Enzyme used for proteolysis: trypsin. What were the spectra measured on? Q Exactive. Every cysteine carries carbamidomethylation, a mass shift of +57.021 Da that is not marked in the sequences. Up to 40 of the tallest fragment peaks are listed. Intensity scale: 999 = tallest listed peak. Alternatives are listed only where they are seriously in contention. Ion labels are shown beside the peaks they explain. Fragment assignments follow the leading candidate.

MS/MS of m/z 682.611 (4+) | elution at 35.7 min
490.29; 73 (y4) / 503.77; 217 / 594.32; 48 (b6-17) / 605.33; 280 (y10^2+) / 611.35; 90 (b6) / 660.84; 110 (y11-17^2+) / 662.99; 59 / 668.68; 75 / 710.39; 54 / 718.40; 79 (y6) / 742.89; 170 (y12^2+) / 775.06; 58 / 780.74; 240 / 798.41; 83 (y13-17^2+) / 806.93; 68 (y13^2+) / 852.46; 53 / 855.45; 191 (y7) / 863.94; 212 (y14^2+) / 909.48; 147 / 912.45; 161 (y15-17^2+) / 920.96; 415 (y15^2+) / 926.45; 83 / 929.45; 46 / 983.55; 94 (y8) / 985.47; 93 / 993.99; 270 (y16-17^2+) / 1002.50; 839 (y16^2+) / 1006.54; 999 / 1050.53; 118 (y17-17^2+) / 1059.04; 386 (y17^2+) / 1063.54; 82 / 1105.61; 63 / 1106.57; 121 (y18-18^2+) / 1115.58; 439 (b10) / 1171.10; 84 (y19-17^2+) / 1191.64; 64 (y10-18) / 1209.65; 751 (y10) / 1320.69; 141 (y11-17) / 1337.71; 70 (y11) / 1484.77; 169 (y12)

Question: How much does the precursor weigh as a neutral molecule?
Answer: 2726.415 Da, where the mass equals 4 times (m/z − 1.00728).

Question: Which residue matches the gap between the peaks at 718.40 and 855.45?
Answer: Between the peaks lies a gap of 137.05, matching histidine (H), for which the residue mass is 137.06.

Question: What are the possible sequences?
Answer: NGVVQLIYNNQFQPEKHIDETLK
Match probability: 99%
Other candidates: none in contention